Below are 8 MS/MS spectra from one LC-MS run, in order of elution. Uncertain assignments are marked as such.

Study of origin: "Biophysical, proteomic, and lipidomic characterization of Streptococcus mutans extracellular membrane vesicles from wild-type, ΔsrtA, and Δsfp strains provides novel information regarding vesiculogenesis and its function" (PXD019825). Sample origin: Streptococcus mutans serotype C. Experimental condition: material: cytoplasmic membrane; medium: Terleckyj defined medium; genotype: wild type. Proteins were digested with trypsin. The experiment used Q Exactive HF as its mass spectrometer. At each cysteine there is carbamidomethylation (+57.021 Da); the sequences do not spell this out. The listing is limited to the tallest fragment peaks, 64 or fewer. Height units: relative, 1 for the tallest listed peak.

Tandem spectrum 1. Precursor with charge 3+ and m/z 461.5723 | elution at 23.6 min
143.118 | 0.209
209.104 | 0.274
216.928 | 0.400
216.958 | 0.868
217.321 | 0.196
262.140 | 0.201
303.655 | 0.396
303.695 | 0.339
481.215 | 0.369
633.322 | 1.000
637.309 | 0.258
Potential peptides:
#1 AHASNVGISANVDK: 90%
Monoisotopic mass: 1381.6950 Da
Peak labels:
y2	262.140
y6	633.322
b2	209.104
b5	481.215
b7	637.309

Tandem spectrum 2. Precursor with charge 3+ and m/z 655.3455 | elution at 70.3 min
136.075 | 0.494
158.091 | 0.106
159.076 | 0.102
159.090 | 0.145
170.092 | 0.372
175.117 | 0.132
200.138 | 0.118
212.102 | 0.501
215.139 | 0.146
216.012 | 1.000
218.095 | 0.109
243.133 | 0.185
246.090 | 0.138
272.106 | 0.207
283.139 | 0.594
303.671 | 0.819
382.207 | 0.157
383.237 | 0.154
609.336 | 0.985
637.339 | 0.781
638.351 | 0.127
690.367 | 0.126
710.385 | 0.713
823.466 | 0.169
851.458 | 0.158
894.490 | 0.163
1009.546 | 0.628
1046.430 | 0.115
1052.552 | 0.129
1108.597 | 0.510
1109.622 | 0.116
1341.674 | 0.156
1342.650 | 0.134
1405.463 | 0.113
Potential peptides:
#1 AGIPNAVASMGTALTPEHVK: 90%
Monoisotopic mass: 1963.0197 Da
Peak labels:
y3	383.237
y5	609.336
y6	710.385
y7	823.466
y8	894.490
y13	1341.674
internal-PNA	283.139
internal-GIPN	382.207

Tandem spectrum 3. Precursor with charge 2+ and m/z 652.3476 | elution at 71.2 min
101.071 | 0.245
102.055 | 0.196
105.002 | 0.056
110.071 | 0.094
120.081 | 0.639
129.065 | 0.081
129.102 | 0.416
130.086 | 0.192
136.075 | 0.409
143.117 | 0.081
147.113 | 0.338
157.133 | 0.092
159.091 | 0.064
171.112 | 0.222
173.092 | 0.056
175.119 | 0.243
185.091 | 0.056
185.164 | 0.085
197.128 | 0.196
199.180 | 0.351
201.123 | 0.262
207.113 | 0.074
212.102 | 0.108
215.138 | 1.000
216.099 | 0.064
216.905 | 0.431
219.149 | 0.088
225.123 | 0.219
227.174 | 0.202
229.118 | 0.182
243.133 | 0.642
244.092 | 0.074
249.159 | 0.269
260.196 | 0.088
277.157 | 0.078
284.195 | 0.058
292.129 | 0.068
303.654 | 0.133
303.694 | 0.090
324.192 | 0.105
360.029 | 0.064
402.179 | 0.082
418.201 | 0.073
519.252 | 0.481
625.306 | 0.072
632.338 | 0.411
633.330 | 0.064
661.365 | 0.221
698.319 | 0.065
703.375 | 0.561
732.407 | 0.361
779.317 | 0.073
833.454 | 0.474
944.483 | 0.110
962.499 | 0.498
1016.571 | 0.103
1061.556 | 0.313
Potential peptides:
#1 ELVETACQLLK: 99%
Monoisotopic mass: 1302.6853 Da
Peak labels:
y1	147.113
y2	260.196
y5	661.365
y6	732.407
y7	833.454
y8	962.499
y9	1061.556
b2	243.133
y1-H2O	129.102
y1-NH3	130.086
y8-H2O	944.483
b2-H2O	225.123
b3-H2O	324.192
a1	102.055
a2	215.138
internal-CQL	402.179
imm(Q)	101.071
Looks chimeric with: LYQTFQENDLALTNER (3+, m/z 652.32): y1 175.119, y3 418.201, y4 519.252, y5 632.338, y6 703.375

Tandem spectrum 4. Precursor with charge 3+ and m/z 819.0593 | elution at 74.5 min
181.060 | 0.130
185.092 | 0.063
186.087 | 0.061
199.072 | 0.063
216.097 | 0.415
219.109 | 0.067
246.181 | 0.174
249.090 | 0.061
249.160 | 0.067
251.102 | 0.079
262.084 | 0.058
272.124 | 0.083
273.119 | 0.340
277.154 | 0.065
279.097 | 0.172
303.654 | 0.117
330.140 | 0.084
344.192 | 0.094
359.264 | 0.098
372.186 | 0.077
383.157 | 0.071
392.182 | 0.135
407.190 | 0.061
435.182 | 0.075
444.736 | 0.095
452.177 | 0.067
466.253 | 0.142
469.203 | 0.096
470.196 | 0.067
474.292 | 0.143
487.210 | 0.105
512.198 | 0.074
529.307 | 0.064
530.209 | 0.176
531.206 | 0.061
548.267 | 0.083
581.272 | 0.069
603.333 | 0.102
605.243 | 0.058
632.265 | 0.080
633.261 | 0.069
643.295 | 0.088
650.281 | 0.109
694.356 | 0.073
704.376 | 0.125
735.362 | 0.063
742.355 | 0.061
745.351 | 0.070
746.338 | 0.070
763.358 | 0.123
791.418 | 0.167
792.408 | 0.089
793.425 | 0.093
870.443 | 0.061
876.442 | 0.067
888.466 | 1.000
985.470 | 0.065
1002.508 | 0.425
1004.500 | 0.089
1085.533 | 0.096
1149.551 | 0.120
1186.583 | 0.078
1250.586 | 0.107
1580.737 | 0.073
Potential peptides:
#1 SQGVDYIISGGQTM[+15.9949]NPSTEDIVK: 99%
Monoisotopic mass: 2454.1584 Da
Peak labels:
y2	246.181
y3	359.264
y4	474.292
y5	603.333
y6	704.376
y7	791.418
y8	888.466
y8^2	444.736
y9	1002.508
y10	1149.551
y11	1250.586
b2	216.097
b3	273.119
b4	372.186
b5	487.210
b6	650.281
b7	763.358
b8	876.442
y8-H2O	870.443
y9-NH3	985.470
b2-NH3	199.072
b5-H2O	469.203
b6-H2O	632.265
b7-H2O	745.351
b7-NH3	746.338
a4	344.192
a7	735.362
internal-PS	185.092
internal-QG	186.087
internal-TM[+15.9949]	249.090
internal-YI-CO	249.160
internal-DY-CO	251.102
internal-M[+15.9949]N	262.084
internal-GVD	272.124
internal-YI	277.154
internal-DY	279.097
internal-SGGQ	330.140
internal-DYI	392.182
internal-PSTED	530.209
internal-PSTEDI	643.295

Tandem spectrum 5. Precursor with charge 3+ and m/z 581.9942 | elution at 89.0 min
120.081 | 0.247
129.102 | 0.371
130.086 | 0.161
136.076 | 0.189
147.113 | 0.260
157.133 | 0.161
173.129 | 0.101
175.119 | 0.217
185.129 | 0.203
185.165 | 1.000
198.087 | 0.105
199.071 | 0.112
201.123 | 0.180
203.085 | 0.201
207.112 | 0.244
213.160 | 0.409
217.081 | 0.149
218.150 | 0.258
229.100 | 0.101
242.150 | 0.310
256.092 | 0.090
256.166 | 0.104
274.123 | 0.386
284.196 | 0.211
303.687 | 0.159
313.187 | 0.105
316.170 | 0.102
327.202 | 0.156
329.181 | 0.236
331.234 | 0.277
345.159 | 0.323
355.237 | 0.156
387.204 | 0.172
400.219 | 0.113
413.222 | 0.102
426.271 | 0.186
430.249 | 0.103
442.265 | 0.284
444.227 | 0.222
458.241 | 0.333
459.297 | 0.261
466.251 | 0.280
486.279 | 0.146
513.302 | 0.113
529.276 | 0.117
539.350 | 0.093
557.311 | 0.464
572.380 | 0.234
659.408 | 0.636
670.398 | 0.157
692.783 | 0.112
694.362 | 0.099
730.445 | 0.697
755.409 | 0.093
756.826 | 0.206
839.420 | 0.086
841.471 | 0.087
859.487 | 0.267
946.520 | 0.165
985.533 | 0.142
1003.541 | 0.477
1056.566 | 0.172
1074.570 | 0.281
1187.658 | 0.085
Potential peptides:
#1 IVAAMALAGSEASLQLAK: 99%
Monoisotopic mass: 1742.9601 Da
Peak labels:
y1	147.113
y2	218.150
y3	331.234
y4	459.297
y5	572.380
y6	659.408
y7	730.445
y8	859.487
y8^2	430.249
y9	946.520
y10	1003.541
y11	1074.570
y12	1187.658
b2	213.160
b3	284.196
b4	355.237
b5	486.279
b6	557.311
b7	670.398
y1-H2O	129.102
y1-NH3	130.086
y2-NH3	201.123
y4-NH3	442.265
y8-H2O	841.471
y10-H2O	985.533
y11-H2O	1056.566
y11-NH3^2	529.276
a2	185.165
internal-AL-CO	157.133
internal-AL	185.129
internal-SE-H2O	199.071
internal-AM	203.085
internal-SE	217.081
internal-LQ	242.150
internal-ALA	256.166
internal-AAM	274.123
internal-QLA	313.187
internal-MAL	316.170
internal-SLQ	329.181
internal-AAMA	345.159
internal-AMAL	387.204
internal-ASLQ	400.219
internal-LQLA	426.271

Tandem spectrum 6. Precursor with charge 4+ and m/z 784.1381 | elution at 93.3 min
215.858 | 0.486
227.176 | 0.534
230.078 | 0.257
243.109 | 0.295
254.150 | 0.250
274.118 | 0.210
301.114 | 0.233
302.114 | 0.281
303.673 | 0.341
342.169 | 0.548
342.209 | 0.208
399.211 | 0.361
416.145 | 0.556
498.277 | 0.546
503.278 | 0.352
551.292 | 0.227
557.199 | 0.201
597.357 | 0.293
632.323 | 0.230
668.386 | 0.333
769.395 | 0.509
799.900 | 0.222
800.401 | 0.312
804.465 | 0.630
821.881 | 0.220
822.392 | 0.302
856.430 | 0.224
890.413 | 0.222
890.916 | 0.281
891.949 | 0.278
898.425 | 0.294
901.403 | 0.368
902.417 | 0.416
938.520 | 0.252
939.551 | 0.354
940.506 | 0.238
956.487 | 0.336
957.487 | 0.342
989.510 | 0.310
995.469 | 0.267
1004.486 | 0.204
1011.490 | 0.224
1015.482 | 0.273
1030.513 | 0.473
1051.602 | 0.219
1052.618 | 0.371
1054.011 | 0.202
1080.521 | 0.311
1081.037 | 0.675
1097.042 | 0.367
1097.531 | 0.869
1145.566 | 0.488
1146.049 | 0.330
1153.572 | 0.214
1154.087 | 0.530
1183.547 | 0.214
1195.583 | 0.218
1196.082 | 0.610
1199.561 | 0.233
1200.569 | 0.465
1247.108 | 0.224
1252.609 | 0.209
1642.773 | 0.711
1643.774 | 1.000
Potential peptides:
#1 ILDANDWLSVQVHPDNAYALEHEGELGK: 90%
Monoisotopic mass: 3132.5152 Da
Peak labels:
y5	503.278
y6	632.323
y7	769.395
y8	898.425
y15	1642.773
y15^2	821.881
y16^2	890.413
y20^2	1097.042
y21^2	1153.572
b2	227.176
b3	342.209
y18-NH3^2	995.469
b9-NH3	1011.490
y16^2 isotope	890.916
y15 isotope	1643.774

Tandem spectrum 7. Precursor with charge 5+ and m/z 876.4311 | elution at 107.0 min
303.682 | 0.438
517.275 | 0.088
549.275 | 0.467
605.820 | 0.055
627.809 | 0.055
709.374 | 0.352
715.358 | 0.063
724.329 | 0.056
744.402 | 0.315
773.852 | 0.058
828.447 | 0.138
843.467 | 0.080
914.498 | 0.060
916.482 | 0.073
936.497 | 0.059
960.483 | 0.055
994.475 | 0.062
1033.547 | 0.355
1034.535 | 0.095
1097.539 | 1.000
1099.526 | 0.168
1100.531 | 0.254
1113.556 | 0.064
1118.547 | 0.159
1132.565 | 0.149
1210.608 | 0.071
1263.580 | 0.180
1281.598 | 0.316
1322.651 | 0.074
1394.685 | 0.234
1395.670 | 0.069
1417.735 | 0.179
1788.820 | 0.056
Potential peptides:
#1 ASPDHPVLVDSYLVGSECEVDAISDGKDVLIPGIM[+15.9949]EHIER: 60%
#2 anything else: 40%
Peak labels:
y9	1097.539
y9^2	549.275
y10	1210.608
y10^2	605.820
b9	916.482
b11	1118.547
b12	1281.598
b13	1394.685
y9-CH4SO^2	517.275
b11-H2O	1100.531
b12-H2O	1263.580

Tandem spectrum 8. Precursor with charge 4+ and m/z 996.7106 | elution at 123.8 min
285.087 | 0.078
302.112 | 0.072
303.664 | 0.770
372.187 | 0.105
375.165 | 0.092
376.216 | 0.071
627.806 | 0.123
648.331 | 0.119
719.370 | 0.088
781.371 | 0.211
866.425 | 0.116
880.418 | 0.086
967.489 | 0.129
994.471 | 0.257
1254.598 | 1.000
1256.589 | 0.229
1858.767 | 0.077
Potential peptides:
#1 AGKDYLAFTFQDDSGEISGNLWDAQPYNVEEFTAGK: 90%
Monoisotopic mass: 3982.8174 Da
Peak labels:
y4	376.216
y7	781.371
y9	994.471
y11	1254.598
y11^2	627.806
y23^2	1256.589
b4	372.187
b6	648.331
b7	719.370
b8	866.425
b9	967.489
internal-WD	302.112
internal-PYN	375.165